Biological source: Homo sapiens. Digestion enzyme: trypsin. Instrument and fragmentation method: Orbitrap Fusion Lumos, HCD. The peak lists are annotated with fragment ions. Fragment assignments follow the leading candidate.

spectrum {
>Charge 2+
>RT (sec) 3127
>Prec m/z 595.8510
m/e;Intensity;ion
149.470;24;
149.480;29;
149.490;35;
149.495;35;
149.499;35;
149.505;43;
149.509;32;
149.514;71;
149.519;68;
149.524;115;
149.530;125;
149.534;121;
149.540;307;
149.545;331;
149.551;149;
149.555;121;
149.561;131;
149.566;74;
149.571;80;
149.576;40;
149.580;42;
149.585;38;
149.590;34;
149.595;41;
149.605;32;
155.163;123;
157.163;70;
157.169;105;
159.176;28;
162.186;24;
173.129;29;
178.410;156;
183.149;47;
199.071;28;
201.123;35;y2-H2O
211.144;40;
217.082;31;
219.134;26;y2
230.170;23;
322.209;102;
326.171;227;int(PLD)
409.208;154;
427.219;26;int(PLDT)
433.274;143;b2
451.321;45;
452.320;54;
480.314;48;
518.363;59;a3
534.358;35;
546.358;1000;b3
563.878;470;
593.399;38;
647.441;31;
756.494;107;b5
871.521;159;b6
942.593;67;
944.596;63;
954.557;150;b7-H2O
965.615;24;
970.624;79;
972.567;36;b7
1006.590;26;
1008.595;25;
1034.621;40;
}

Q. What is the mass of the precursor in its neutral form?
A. By the relation M = (m/z − 1.00728) × 2, M is 1189.687 Da.

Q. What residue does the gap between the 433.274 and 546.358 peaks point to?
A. The two peaks differ by 113.084; this matches leucine or isoleucine (L/I), residue mass 113.084.

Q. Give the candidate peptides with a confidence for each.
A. {"(tmtpro)-GALPLDTVT": "firm"}

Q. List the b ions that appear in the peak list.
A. b2, b3, b5, b6 and b7.

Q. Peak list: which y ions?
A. y2.

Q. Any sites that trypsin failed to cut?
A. No site was missed.